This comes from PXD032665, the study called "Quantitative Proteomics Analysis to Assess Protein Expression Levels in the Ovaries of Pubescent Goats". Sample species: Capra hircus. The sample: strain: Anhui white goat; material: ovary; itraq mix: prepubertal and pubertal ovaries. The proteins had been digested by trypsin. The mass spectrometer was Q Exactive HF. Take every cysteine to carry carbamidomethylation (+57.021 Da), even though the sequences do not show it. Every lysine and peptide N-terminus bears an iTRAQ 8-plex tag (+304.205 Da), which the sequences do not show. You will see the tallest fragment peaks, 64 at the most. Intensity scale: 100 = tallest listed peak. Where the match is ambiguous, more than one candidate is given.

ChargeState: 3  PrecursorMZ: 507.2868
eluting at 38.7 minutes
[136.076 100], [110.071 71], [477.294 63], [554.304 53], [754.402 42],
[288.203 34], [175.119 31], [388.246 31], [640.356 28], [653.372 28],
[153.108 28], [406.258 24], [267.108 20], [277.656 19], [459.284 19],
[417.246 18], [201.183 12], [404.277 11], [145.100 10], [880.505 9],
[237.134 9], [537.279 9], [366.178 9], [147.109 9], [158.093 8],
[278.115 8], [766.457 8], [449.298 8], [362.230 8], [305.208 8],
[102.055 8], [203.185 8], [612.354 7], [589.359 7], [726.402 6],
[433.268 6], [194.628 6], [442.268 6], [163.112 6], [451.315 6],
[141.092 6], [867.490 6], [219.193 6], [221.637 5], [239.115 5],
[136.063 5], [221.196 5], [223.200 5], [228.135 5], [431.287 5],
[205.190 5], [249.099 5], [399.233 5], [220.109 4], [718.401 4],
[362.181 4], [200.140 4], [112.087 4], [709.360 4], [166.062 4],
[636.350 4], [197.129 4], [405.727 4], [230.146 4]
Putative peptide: TAYNLVHELR
Match confidence: 0.99
Modifications: only the fixed ones | Molecular formula: C61[13C]7H110N19[15N]O19 | Calculated mass: 1518.8461 Da | Error: -5.0 ppm | Backbone bonds with an ion: 9 of 9
Matched peaks: y1 175.119 | y2 288.203 | y3 417.246 | y4 554.304 | y4++ 277.656 | y5 653.372 | y6 766.457 | y7 880.505 | b1 406.258 | b2 477.294 | b3 640.356 | b4 754.402 | b5 867.490 | y1-NH3 158.093 | y3-H2O 399.233 | y4-NH3 537.279 | y5-NH3 636.350 | b2-H2O 459.284 | a2 449.298 | internal NL-CO 200.140 | internal NL 228.135 | internal VH 237.134 | internal HE-CO 239.115 | internal HE-H2O 249.099 | internal HE 267.108 | internal YN 278.115 | internal VHE 366.178 | imm. E 102.055 | imm. H 110.071 | imm. R-NH3 112.087 | imm. Y 136.076